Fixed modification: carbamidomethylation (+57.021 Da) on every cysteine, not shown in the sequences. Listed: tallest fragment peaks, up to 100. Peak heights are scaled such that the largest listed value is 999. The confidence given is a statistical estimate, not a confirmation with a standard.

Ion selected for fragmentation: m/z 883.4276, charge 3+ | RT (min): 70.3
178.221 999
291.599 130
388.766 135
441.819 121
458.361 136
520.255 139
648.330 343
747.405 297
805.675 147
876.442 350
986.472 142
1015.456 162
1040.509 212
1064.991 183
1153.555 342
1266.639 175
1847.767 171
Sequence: ATVECVKDQFGFINYEVGDSK(+114.04)K
Probability correct: 85%
Competing matches: ATVECVKDQFGFINYEVGDSKK(+114.04) - 5%
The site of the modification is ambiguous.
Modified residues: a diglycine remnant of ubiquitin on K21; Formula: C116H178N30O39S; Calculated mass: 2647.2588 Da; Error: +0.8 ppm; Intensity explained: 43%; Backbone bonds with an ion: 6 of 21; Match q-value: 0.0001; Measured neutral mass: 2647.261 Da
Identified fragments (first sequence): 876.442: y7+, 648.330: y5+, 1153.555: y9+, 747.405: y6+, 1266.639: y10+, 986.472: y16-NH3++, 520.255: y8++

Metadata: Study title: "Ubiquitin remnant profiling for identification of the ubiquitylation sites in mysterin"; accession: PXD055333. Source species: Homo sapiens. Conditions of this sample: strain: HEK293T; material: cells; genotype: mysterin RING finger and RZ finger mutant (H4014N/H4509A) overexpression; extract: K-ε-GG ubiquitin remnant peptide enrichment. Digestion enzyme: trypsin. The mass spectrometer used was Orbitrap Fusion Lumos, with HCD as the fragmentation method.